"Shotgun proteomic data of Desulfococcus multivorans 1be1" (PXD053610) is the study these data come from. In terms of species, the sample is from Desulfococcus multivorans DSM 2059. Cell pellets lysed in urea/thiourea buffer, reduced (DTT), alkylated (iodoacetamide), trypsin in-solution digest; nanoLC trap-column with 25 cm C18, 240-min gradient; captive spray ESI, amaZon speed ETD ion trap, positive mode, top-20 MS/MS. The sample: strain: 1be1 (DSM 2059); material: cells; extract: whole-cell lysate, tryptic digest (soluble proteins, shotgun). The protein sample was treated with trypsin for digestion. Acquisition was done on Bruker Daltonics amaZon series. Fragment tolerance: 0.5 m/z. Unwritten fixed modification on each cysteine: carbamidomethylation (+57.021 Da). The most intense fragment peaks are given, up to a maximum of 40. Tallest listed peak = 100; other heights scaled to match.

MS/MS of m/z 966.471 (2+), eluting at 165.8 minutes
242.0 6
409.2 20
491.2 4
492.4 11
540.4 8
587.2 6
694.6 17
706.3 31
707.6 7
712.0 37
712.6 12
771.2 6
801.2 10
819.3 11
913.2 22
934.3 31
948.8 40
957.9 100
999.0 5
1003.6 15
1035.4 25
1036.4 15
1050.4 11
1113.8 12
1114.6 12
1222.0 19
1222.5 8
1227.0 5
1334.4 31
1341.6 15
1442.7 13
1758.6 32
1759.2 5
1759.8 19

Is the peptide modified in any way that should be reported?
The answer is no.

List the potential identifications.
GDQLALIWTDLDTDAER
Assignment confidence: almost certain, 99%

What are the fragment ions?
706.3,y6
819.3,y7
934.3,y8
1035.4,y9
1334.4,y11
1759.8,y15
1341.6,b12
1442.7,b13
1036.4,y9 iso1

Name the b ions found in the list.
b12 and b13.

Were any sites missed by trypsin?
Missed cleavages: none.